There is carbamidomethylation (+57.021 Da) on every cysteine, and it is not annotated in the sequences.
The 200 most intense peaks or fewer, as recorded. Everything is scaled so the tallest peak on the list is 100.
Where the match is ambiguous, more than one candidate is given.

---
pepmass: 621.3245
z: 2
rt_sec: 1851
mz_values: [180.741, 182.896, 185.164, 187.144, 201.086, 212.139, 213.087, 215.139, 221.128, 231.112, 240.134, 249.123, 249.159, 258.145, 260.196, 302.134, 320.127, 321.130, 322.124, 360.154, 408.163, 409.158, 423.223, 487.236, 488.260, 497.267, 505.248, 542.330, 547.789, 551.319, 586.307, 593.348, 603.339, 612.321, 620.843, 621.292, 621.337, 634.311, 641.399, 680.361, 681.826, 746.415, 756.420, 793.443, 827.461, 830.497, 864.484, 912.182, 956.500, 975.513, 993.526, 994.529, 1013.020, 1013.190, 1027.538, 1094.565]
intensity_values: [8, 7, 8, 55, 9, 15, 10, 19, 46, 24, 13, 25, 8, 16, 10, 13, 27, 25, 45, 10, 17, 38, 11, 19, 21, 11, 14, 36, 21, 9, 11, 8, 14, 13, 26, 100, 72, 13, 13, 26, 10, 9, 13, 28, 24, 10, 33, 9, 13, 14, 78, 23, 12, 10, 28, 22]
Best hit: FTEAIEKFEK (0.99)
Formula: C58H88N12O18; Precursor mass error: +0.4 ppm; Bonds covered: 7 of 9; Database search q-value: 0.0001; Source protein: Mitochondrial import receptor subunit-like protein (CTHT_0062880, G0SE88); Order not shown by the fragments: F8-K10
Peak assignments: y3 at 423.223, y4 at 551.319, y5 at 680.361, y6 at 793.443, y7 at 864.484, y8 at 993.526, y8 2+ at 497.267, y9 at 1094.565, y9 2+ at 547.789, b2 at 249.123, y2-H2O at 258.145, y8-H2O at 975.513, y8-H2O 2+ at 488.260, b2-H2O at 231.112, b3-H2O at 360.154, a2 at 221.128, p-H2O 2+ at 612.321, internal EA at 201.086, internal TEA at 302.134, y8 M+1 at 994.529

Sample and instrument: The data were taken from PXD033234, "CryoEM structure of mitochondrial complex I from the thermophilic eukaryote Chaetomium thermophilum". Sampled organism(s): Thermochaetoides thermophila. The sample: material: purified mitochondrial complex I. enzyme=trypsin. The measurements used Orbitrap Fusion Lumos as the mass spectrometer and HCD for fragmentation.